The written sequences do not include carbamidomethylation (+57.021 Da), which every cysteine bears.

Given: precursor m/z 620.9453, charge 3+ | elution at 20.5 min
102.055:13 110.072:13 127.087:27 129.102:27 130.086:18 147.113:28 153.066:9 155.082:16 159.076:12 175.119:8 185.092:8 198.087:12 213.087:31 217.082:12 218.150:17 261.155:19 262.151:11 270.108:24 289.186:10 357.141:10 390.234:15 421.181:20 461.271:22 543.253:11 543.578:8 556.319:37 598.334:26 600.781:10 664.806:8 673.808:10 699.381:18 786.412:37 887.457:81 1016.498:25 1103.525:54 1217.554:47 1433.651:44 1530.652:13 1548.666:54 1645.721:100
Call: ASGPDSENSETSTHATAAK (almost certain, 99%)
PTMs: none
Formula: C73H117N23O34
Calculated monoisotopic mass: 1859.8133 Da
Explained intensity: 82%
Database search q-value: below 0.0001
Protein match: Protein phosphatase 1 regulatory subunit 12B (Ppp1r12b, Q8BG95)
Position in protein: 749-767
Measured neutral mass: 1859.814 Da
Order not shown by the fragments: A1-S2, E7-N8
Matched peaks: 102.055 imm(E), 110.072 imm(H), 127.087 internal GP-CO, 129.102 y1-H2O, 130.086 y1-NH3, 147.113 y1, 155.082 internal GP, 159.076 b2, 185.092 internal PD-CO, 198.087 b3-H2O, 213.087 internal PD, 217.082 internal SE, 218.150 y2, 270.108 internal GPD, 289.186 y3, 357.141 internal SGPD, 390.234 y4, 461.271 y5, 598.334 y6, 600.781 y12-NH3++, 664.806 y13-H2O++, 673.808 y13++, 699.381 y7, 786.412 y8, 887.457 y9, 1016.498 y10, 1103.525 y11, 1433.651 y14, 1530.652 y15-H2O, 1548.666 y15, 1645.721 y16

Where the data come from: The sample is from Mus musculus. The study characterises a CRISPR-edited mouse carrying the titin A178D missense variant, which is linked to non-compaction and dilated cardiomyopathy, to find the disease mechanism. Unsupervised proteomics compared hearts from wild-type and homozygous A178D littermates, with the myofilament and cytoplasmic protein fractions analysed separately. Conditions of this sample: material: heart. enzyme=trypsin. Data acquired on Q Exactive.